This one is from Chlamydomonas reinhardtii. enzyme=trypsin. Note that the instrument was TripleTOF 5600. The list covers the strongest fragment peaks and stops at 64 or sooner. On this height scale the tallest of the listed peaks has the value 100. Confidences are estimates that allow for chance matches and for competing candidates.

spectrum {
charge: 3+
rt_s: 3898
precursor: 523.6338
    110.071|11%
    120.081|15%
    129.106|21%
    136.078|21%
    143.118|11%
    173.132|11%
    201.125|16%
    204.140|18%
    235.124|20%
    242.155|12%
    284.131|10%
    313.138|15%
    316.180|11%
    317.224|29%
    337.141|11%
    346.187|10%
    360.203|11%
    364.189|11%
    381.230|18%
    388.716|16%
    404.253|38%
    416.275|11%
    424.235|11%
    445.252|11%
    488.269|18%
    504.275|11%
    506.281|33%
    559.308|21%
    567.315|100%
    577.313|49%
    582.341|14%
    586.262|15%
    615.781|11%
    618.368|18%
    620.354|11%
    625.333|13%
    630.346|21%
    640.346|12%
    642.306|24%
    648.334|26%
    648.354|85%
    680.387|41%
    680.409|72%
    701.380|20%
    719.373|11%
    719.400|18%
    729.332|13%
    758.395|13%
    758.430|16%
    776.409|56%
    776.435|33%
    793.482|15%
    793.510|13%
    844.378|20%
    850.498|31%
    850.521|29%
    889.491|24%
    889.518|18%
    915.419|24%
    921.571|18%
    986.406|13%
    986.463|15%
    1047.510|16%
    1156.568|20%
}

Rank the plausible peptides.
HPVTAAAAGLIYSLGK
Match probability: 99%

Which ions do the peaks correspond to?
110.071 is Imm-H; 136.078 is Imm-Y; 201.125 is internal VT; 316.180 is b3-H2O; 317.224 is y3; 364.189 is internal IYS; 404.253 is y4; 445.252 is b10^2+; 488.269 is b5-H2O; 506.281 is b5; 559.308 is b6-H2O; 567.315 is y5; 577.313 is b6; 620.354 is a7; 630.346 is b7-H2O; 648.354 is b7; 680.387 is y6; 701.380 is b8-H2O; 719.373 is b8; 758.395 is b9-H2O; 776.409 is b9; 793.482 is y7; 850.498 is y8; 889.491 is b10